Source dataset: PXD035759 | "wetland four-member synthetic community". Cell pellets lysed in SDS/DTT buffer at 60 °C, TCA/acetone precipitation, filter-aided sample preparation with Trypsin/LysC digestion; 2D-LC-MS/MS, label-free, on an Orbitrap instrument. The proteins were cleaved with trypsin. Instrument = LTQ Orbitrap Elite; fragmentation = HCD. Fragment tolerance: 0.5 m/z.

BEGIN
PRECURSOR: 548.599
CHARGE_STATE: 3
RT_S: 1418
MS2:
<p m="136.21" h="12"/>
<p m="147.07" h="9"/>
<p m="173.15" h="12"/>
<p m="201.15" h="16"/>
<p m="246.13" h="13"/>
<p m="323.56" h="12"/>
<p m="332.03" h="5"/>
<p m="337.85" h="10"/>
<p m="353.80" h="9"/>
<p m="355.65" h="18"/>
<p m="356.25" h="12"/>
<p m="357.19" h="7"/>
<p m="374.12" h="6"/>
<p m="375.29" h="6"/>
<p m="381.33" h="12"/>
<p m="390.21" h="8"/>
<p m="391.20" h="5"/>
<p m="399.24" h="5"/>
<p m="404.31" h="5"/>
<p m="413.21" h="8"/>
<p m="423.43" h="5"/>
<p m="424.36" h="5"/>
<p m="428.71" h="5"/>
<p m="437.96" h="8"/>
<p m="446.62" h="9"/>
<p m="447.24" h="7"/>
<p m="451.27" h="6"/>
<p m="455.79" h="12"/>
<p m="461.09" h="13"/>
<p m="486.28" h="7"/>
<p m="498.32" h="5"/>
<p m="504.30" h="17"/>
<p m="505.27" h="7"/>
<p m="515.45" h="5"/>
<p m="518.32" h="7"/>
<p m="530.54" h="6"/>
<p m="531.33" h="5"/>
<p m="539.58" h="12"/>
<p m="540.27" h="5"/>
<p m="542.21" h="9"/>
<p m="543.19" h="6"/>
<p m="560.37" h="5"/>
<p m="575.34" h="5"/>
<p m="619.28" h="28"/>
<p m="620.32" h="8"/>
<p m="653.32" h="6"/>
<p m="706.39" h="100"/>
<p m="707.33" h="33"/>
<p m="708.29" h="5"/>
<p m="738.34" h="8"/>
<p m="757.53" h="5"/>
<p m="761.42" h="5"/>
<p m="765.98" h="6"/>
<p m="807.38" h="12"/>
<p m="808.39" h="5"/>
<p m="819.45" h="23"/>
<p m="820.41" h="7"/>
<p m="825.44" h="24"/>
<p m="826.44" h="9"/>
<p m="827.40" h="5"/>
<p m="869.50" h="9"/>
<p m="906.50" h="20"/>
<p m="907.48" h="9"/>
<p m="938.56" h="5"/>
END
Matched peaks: 706.39 = y6, 707.33 = y6 isotope, 619.28 = y5, 825.44 = b7, 819.45 = y7, 906.50 = y8, 504.30 = y4, 246.13 = y2, 807.38 = b7-H2O, 136.21 = imm(Y), 907.48 = y8 isotope, 826.44 = b7 isotope, 353.80 = y6++, 147.07 = y1, 738.34 = b6, 413.21 = b7++, 620.32 = y5 isotope, 505.27 = y4 isotope, 820.41 = y7 isotope, 518.32 = b4, 486.28 = y4-H2O, 765.98 = y13++, 575.34 = b5, 938.56 = b8
Call: LKEM[Oxidation]GYSLSDEEVK (confidence 99%)
Chemical formula: C70H114N16O27S
Calculated mass: 1642.7760 Da
Intensity explained: 56%
Cleavages seen: 10 of 13
Protein match: 2-isopropylmalate synthase (leuA, B8I1T7)
Position in protein: 341-354
Protein's organism: Ruminiclostridium cellulolyticum